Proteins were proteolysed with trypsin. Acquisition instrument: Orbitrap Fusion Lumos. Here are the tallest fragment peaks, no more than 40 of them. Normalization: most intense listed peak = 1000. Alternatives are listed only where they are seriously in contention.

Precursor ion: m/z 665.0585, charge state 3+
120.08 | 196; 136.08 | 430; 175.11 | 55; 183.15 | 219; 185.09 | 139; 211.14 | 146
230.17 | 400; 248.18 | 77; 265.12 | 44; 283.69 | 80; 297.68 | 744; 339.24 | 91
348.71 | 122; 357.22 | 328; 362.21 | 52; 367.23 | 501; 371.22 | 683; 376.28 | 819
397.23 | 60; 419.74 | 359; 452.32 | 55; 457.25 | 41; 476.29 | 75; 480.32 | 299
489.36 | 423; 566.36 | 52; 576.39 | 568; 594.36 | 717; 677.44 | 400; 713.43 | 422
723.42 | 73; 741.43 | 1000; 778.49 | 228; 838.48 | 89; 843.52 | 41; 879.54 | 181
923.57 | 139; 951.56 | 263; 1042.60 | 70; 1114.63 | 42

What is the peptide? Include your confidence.
[+229.1629]-HINFPLYTTTSIK[+229.1629] [0.99]

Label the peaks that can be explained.
741.43: b4, 376.28: y1, 297.68: b3^2, 594.36: b3, 371.22: b4^2, 576.39: y3, 367.23: b1, 136.08: imm. Y, 489.36: y2, 713.43: a4, 230.17: whole tag, 677.44: y4, 419.74: b5^2, 480.32: b2, 951.56: b6, 778.49: y5, 183.15: int PL-CO, 120.08: imm. F, 879.54: y6, 211.14: int PL, 923.57: a6, 339.24: a1, 838.48: b5, 476.29: b6^2, 723.42: b4-H2O, 1042.60: y7, 452.32: a2, 566.36: a3, 362.21: b4-H2O^2, 265.12: int YT, 1114.63: b7

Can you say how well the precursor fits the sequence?
The m/z should be 665.0556 in theory, so the error is +4.3 ppm.

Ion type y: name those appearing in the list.
y1, y2, y3, y4, y5, y6 and y7.